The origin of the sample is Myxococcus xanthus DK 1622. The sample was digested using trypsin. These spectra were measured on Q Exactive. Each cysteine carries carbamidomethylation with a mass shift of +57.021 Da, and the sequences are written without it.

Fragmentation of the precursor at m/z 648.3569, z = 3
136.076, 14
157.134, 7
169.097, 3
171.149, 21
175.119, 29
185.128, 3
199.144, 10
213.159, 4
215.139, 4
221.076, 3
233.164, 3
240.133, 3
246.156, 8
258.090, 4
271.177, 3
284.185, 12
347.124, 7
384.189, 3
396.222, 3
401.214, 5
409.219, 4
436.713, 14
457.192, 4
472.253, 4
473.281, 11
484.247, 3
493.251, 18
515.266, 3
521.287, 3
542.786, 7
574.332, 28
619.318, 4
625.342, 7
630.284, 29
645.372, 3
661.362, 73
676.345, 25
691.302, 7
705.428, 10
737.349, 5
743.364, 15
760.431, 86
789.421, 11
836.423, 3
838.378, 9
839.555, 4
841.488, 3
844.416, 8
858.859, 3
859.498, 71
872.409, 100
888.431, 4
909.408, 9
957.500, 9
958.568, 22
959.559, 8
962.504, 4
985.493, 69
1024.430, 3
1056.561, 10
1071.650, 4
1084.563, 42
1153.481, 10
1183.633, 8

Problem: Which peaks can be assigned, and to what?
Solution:
157.134 → int IA-28
171.149 → int VV-28
175.119 → y1
185.128 → int IA
199.144 → int VV
213.159 → int LV
246.156 → y2
436.713 → b8^2
473.281 → y4
484.247 → b9-18^2
493.251 → b9^2
542.786 → b10^2
574.332 → y5
630.284 → b6
661.362 → y6
743.364 → b7
760.431 → y7
841.488 → y8-18
844.416 → a8
859.498 → y8
872.409 → b8
957.500 → a9
958.568 → y9
985.493 → b9
1056.561 → a10
1071.650 → y10
1084.563 → b10
1183.633 → b11

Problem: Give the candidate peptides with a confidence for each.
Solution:
1. RVGSDDLELVVVSTNIAR | 99%

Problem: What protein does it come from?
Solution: Type II secretion system protein F domain protein (MXAN_4651, Q1D3F6), residues 169 to 186.

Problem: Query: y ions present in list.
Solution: y1, y2, y4, y5, y6, y7, y8, y9 and y10.

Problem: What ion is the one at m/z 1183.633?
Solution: What appears at m/z 1183.633 is b11, namely the first 11 residues (RVGSDDLELVV), charge 1+.